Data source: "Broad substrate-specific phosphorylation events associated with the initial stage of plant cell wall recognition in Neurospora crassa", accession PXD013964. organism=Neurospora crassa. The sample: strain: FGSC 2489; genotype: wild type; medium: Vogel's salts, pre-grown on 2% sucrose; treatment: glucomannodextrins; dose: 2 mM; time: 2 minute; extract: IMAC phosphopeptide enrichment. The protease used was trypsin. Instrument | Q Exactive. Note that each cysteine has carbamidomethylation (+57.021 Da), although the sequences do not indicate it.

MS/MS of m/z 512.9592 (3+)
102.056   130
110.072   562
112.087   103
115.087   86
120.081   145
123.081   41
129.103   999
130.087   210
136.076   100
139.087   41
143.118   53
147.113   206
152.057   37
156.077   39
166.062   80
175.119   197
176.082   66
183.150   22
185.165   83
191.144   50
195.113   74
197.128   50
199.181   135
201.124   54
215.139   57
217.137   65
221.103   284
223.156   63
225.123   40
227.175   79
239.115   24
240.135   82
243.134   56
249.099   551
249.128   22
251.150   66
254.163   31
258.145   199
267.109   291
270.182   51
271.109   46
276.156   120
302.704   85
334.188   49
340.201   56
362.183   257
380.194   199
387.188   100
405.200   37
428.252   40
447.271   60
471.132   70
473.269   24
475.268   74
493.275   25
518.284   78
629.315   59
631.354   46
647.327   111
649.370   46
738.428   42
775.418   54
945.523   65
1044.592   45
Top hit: EHIIVGLKELEEK (almost certain)
Formula: C69H117N17O22
Calculated monoisotopic mass: 1535.8559 Da
Share of listed intensity explained: 70%
Bond coverage: 11 of 12
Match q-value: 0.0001
Protein match: Saccharopine dehydrogenase [NAD(+), L-lysine-forming] (lys-4, Q7SFX6)
Location: 70-82
Protein's organism: Neurospora crassa
Precursor neutral mass: 1535.856 Da
Stretches of unproven order: E1-H2
Assigned peaks: 102.056 a1 | 110.072 immonium H | 129.103 y1-H2O | 130.087 y1-NH3 | 147.113 y1 | 199.181 int. II-CO | 215.139 int. EL-CO | 223.156 int. HI-CO | 225.123 int. EL-H2O | 227.175 int. II | 239.115 a2 | 243.134 int. EL | 249.099 b2-H2O | 251.150 int. HI | 258.145 y2-H2O | 267.109 b2 | 270.182 int. IVG | 276.156 y2 | 362.183 b3-H2O | 380.194 b3 | 387.188 y3-H2O | 405.200 y3 | 428.252 int. GLKE | 473.269 y8 2+ | 475.268 b4-H2O | 493.275 b4 | 518.284 y4 | 629.315 y5-H2O | 631.354 b11 2+ | 647.327 y5 | 649.370 b6 | 775.418 y6 | 945.523 y8 | 1044.592 y9